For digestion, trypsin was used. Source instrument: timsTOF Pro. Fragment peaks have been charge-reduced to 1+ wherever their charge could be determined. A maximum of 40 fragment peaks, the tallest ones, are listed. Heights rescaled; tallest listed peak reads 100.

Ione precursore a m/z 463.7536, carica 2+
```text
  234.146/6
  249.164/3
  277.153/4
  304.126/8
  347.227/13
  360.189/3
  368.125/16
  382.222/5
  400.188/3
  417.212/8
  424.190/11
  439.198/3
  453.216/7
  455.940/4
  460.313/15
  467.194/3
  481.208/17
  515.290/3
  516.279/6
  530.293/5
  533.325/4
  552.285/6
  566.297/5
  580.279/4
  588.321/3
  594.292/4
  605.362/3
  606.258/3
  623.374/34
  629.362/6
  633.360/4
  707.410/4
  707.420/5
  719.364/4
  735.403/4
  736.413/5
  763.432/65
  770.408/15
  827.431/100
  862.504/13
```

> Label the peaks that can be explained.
{"y2": 234.146, "internal YL": 277.153, "y3": 347.227, "internal GM[+15.9949]Y": 368.125, "internal M[+15.9949]YL": 424.190, "a4": 439.198, "y4": 460.313, "b4": 467.194, "internal GM[+15.9949]YL": 481.208, "b5-CH4SO": 516.279, "a5": 552.285, "b5": 580.279, "y5-H2O": 605.362, "y5": 623.374, "b6-CH4SO": 629.362, "y7-CH4SO": 763.432, "y6": 770.408, "y7": 827.431}

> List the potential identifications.
VGM[+15.9949]YLISK (0.99)

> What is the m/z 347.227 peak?
That peak, m/z 347.227, is y3: the last 3 residues (ISK), charge 1+.

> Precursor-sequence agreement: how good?
From the calculated m/z, 463.7544, an error of -1.8 ppm follows.